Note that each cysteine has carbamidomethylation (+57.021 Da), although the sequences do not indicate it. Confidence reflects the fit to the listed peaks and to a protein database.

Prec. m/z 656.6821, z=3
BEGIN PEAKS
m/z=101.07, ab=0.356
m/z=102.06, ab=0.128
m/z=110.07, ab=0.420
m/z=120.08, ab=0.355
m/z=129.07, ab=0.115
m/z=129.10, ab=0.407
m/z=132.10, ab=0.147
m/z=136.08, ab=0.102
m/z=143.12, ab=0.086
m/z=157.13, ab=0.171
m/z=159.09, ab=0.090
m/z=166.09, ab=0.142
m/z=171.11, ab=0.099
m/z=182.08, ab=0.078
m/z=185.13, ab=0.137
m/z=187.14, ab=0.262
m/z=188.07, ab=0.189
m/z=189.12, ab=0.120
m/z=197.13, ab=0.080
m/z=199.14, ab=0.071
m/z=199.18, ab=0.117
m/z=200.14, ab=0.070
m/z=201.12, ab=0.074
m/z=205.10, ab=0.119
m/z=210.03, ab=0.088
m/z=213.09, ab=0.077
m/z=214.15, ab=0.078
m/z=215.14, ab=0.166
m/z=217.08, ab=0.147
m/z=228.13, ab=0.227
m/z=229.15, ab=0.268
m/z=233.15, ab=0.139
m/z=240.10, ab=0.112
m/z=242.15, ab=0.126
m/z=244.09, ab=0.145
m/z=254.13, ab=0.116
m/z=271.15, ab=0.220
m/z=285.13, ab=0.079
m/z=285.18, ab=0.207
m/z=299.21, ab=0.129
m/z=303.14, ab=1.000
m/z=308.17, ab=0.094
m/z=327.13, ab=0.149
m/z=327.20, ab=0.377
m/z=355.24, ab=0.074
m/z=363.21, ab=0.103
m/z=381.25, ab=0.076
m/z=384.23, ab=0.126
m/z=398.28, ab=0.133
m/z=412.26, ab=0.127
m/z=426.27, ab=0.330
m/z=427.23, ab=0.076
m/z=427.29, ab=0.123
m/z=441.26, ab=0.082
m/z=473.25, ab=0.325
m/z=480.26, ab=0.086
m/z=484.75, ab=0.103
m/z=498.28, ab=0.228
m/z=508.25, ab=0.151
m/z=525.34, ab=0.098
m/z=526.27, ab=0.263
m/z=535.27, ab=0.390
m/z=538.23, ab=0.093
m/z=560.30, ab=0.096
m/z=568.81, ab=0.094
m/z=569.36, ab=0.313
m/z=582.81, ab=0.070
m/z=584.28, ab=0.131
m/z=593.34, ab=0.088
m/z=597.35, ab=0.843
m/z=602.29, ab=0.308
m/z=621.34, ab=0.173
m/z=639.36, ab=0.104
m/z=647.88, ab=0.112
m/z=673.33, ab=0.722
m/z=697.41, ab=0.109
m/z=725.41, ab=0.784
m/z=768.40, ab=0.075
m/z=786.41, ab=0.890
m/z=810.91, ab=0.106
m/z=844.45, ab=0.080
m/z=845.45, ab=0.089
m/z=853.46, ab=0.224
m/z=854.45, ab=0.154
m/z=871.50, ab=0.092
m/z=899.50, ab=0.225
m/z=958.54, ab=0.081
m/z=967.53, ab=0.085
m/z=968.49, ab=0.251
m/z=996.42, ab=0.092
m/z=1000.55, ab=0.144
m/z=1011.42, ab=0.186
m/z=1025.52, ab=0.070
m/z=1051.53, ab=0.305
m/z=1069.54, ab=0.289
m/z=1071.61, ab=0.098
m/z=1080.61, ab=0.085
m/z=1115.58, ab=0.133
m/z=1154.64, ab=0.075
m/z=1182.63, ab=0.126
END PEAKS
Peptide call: NRIGGVQQDTILAEGLHF (0.99)
Modified residues: none
Molecular formula: C86H138N26O27
Calculated monoisotopic mass: 1967.0225 Da
Share of listed intensity explained: 66%
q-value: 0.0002
Protein: Prohibitin-2 (PHB2, Q99623)
Residues: 53-70
Protein's organism: Homo sapiens
Precursor neutral mass: 1967.024 Da
Order taken from the database: N1-R2, G15-L16
Peak identities: 166.09 [y1], 303.14 [y2], 473.25 [y4], 602.29 [y5], 673.33 [y6], 786.41 [y7], 899.50 [y8], 1000.55 [y9], 1115.58 [y10], 271.15 [b2], 384.23 [b3], 441.26 [b4], 498.28 [b5], 597.35 [b6], 725.41 [b7], 363.21 [b7++], 853.46 [b8], 427.23 [b8++], 968.49 [b9], 484.75 [b9++], 1069.54 [b10], 535.27 [b10++], 1182.63 [b11], 285.13 [y2-H2O], 584.28 [y5-H2O], 768.40 [y7-H2O], 254.13 [b2-NH3], 1051.53 [b10-H2O], 526.27 [b10-H2O++], 582.81 [b11-H2O++], 639.36 [b12-H2O++], 697.41 [a7], 143.12 [internal IG-CO], 157.13 [internal LA-CO], 171.11 [internal IG], 185.13 [internal LA], 187.14 [internal TI-CO], 197.13 [internal TI-H2O], 200.14 [internal VQ-CO], 215.14 [internal TI], 217.08 [internal DT], 228.13 [internal VQ], 244.09 [internal QD], 308.17 [internal GLH], 327.20 [internal IGGV], 101.07 [imm Q], 102.06 [imm E], 110.07 [imm H], 120.08 [imm F]

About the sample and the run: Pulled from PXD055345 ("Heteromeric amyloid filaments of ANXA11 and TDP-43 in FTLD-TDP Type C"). The origin of the sample is Homo sapiens. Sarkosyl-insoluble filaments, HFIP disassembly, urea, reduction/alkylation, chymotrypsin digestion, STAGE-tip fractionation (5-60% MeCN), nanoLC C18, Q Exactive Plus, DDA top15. The sample: material: prefrontal cortex, sarkosyl-insoluble filament extract; clinical group: FTLD-TDP type C; extract: sarkosyl-insoluble, chymotrypsin digest; fraction: 3. The enzyme used for digestion was chymotrypsin. Instrument = Q Exactive Plus; fragmentation = HCD.